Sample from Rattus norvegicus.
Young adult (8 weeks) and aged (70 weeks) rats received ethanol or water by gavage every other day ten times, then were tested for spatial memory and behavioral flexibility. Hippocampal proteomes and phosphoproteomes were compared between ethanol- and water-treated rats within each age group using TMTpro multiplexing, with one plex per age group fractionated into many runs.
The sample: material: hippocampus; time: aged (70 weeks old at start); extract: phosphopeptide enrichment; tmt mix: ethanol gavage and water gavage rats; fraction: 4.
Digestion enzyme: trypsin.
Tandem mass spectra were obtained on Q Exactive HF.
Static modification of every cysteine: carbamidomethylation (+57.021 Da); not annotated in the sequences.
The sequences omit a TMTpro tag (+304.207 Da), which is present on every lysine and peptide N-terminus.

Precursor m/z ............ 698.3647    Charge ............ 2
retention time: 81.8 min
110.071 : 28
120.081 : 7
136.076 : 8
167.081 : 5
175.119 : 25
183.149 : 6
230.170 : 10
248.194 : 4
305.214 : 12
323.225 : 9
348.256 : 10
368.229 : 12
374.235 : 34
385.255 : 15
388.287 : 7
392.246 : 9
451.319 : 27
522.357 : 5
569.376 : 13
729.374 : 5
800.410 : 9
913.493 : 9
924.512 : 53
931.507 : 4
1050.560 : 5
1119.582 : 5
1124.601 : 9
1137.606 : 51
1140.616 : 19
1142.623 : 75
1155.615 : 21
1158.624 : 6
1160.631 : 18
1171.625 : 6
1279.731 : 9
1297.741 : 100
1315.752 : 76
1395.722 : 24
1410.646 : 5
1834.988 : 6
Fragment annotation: {"175.12": "y1", "305.21": "cleaved tag", "368.23": "y3-NH3", "385.26": "y3", "569.38": "y5", "729.37": "b4-H3PO4", "800.41": "b5-H3PO4", "913.49": "b6-H3PO4", "924.51": "y8", "1395.72": "p"}
Best hit: S[Phospho]PEEAIPIR (confidence 99%)
Mods: phosphorylation on S1; Molecular formula: C52[13C]7H100N13[15N]2O21P; Calculated monoisotopic mass: 1394.7131 Da; Precursor error: +1.2 ppm; Cleavages seen: 4 of 8; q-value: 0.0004; Protein match: non-specific serine/threonine protein kinase (Nek1, D3ZB99); Protein's organism: Rattus norvegicus; Measured neutral mass: 1394.715 Da; Residues the ladder does not order: P2-E4, A5-I6, P7-I8